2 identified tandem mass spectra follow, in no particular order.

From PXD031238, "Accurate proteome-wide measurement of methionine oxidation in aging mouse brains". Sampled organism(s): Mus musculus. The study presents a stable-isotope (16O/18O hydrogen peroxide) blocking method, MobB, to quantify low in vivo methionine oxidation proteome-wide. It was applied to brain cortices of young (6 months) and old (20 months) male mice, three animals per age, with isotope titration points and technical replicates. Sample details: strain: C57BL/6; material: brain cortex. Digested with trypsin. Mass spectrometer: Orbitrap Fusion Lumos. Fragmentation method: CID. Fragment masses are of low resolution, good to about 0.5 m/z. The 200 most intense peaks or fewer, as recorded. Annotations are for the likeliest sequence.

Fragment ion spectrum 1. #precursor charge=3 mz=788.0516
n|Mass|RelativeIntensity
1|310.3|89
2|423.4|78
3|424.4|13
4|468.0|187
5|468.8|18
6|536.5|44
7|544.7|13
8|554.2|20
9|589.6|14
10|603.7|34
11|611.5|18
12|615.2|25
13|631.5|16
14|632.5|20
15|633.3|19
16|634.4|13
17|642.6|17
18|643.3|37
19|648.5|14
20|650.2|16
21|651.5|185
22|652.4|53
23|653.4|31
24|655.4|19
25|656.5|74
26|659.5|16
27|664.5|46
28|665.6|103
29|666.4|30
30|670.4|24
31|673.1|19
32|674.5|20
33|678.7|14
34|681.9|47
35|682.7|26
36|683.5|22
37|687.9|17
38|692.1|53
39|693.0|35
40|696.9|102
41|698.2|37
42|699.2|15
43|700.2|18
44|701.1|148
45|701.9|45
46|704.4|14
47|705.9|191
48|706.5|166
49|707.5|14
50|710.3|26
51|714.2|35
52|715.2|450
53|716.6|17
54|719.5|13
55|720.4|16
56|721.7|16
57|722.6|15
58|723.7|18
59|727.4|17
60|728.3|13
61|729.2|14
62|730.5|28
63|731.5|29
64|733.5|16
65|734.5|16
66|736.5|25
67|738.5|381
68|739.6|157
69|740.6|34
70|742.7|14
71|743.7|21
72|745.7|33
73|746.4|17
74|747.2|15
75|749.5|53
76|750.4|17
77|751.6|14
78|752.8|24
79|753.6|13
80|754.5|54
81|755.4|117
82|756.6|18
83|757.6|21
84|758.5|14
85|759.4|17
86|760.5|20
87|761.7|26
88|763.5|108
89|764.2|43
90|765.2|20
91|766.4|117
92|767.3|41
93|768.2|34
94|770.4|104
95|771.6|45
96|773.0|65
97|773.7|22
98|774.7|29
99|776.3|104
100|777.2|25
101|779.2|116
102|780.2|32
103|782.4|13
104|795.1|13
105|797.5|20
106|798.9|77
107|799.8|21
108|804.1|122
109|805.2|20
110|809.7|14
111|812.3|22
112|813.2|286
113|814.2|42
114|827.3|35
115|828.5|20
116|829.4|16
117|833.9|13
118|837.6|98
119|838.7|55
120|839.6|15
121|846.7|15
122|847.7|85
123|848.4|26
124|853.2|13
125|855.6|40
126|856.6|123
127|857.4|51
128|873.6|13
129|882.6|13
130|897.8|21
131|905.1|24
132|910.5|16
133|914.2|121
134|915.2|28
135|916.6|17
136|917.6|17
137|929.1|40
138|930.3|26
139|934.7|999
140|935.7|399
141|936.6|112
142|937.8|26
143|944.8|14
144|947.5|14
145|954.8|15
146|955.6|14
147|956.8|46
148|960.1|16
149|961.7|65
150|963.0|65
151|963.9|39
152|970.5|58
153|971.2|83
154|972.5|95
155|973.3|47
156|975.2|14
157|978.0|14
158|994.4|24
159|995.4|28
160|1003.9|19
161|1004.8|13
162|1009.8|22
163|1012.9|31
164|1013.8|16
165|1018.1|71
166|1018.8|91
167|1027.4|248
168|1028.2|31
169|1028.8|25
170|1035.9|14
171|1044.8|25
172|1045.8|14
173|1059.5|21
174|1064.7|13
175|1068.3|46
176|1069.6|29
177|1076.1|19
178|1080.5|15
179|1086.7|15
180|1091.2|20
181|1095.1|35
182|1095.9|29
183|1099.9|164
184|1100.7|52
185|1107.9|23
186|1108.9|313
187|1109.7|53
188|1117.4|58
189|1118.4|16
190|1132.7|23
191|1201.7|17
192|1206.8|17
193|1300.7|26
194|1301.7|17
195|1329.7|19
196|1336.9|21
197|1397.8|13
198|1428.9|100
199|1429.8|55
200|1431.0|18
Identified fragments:
934.7	y8+
715.2	b14++
935.7	y8+ isotope
738.5	y6+
1108.9	b21++
813.2	b16++
1027.4	b20++
705.9	y13++ or b14-H2O++
468.0	y8++
651.5	y5+ or b5+
1099.9	b21-H2O++
739.6	y6+ isotope
856.6	y17++ or b17++
804.1	b16-H2O++
914.2	b18++
763.5	b15++
1428.9	b14+
837.6	y7+
310.3	y2+
847.7	b17-H2O++ or y17-H2O++
423.4	y3+
1429.8	b14+ isotope
838.7	y7+ isotope
536.5	y4+
424.4	y3+ isotope
Proposed peptide: VKEM[+15.9949]FGSGTACVVCPVSDILYK
ID confidence: high, 90%

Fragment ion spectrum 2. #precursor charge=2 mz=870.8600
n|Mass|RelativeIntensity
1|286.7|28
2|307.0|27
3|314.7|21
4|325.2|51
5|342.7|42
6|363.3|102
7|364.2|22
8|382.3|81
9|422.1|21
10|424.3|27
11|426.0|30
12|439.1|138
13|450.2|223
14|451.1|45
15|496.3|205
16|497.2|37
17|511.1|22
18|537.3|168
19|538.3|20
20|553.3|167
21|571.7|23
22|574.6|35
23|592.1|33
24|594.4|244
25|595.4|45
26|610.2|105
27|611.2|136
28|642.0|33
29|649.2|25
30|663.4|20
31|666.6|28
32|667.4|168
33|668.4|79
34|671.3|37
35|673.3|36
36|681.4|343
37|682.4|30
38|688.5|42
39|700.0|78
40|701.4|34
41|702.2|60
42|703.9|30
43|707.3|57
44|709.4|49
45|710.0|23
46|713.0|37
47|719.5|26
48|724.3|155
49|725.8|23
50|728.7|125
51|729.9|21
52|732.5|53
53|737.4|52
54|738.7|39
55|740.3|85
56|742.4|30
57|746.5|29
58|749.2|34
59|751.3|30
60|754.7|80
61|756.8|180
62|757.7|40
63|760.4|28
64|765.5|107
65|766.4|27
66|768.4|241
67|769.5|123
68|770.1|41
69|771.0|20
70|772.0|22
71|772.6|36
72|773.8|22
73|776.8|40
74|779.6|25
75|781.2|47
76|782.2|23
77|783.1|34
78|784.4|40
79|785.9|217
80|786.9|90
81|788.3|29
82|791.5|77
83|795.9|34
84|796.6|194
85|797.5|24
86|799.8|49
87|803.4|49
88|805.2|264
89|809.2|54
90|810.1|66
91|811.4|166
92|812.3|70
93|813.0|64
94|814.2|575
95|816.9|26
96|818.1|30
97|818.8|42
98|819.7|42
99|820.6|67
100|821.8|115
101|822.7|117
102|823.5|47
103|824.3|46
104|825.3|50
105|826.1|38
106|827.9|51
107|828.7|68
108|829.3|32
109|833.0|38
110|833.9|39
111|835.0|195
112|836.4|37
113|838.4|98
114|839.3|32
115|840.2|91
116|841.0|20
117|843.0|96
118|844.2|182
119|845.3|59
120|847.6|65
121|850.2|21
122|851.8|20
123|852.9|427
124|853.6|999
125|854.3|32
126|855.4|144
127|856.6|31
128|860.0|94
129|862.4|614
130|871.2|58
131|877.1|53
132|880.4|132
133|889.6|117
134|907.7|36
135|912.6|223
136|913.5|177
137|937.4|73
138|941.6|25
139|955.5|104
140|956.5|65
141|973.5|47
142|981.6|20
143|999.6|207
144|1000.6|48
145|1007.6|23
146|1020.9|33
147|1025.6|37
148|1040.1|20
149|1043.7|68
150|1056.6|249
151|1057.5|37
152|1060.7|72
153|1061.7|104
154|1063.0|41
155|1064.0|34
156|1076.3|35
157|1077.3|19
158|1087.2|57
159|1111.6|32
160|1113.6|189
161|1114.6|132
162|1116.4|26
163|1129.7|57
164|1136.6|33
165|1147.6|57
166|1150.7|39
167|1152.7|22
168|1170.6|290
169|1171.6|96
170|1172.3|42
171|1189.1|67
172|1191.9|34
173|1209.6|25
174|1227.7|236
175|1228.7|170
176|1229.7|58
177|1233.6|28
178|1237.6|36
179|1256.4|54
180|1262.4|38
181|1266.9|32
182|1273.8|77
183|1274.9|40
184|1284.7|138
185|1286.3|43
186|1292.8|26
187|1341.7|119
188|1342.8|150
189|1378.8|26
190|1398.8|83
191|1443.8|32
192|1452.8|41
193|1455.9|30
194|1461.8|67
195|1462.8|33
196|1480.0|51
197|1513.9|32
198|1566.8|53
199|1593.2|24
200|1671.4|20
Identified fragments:
814.2	y22++
681.4	y7+
1170.6	y14+
1056.6	y12+
594.4	y6+
768.4	y8+
1227.7	y15+
450.2	y4+
912.6	y10+
999.6	y11+
496.3	b9-H2O+
1113.6	y13+
1228.7	y15+ isotope
537.3	y5+
667.4	b12-H2O+
553.3	b10-H2O+
811.4	b14-H2O+
855.4	y9+
1284.7	y16+
1114.6	y13+ isotope
769.5	y8+ isotope
1341.7	y17+
955.5	b16-H2O+
363.3	y3+
838.4	y9-NH3+
1171.6	y14+ isotope
1398.8	y18+
382.3	b7-H2O+
668.4	b12-H2O+ isotope
812.3	b14-H2O+ isotope
956.5	b16-H2O+ isotope
1147.6	b18+
1566.8	b23+
325.2	b6-H2O+
1000.6	y11+ isotope
973.5	b16+
595.4	y6+ isotope
451.1	y4+ isotope
1057.5	y12+ isotope
497.2	b9-H2O+ isotope
839.3	y9-NH3+ isotope
742.4	b13+
682.4	y7+ isotope
1209.6	y15-H2O+
364.2	y3+ isotope
663.4	y7-H2O+
538.3	y5+ isotope
Proposed peptide: GGGGGGGGGGGGGSGSSSGSSTSR
ID confidence: very high, 99%
Molecular formula: C61H101N27O33
Error: -0.0 ppm